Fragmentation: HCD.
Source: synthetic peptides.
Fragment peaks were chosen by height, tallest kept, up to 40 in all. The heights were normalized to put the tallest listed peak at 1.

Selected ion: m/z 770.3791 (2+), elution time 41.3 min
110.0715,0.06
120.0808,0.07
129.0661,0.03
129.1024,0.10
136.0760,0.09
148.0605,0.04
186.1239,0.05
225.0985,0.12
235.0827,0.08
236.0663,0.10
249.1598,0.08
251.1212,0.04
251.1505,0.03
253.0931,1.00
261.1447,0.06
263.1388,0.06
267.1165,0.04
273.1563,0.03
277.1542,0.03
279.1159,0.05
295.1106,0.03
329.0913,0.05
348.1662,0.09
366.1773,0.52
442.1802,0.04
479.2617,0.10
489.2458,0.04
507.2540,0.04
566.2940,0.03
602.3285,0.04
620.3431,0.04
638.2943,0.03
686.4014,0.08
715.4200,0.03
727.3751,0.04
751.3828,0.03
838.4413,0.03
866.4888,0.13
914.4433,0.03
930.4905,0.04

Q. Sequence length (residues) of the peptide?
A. Number of residues: 13.

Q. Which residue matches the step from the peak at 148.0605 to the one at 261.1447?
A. The gap is 113.0842, which matches leucine or isoleucine (L/I), residue mass 113.0841.

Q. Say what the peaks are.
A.
- y1+ +E, 148.0605
- y2+ +L, 261.1447
- b2+ +DH, 253.0931
- b3+ +L, 366.1773
- b4+ +L, 479.2617
- b5+ +S, 566.2940
- b8+ +SGK, 838.4413
- b2-H2O+, 235.0827
- b3-H2O+, 348.1662
- a2+, 225.0985
- int. GK, 186.1239
- int. YL-CO, 249.1598
- int. FM-CO, 251.1212
- int. HL, 251.1505
- int. MY-CO, 267.1165
- int. SGK, 273.1563
- int. YL, 277.1542
- int. FM, 279.1159
- int. MY, 295.1106
- int. FMY, 442.1802
- imm H, 110.0715
- imm F, 120.0808
- imm Y, 136.0760

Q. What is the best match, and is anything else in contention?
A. DHLLSSGKFMYLE
Probability correct: 99%
Close rivals: -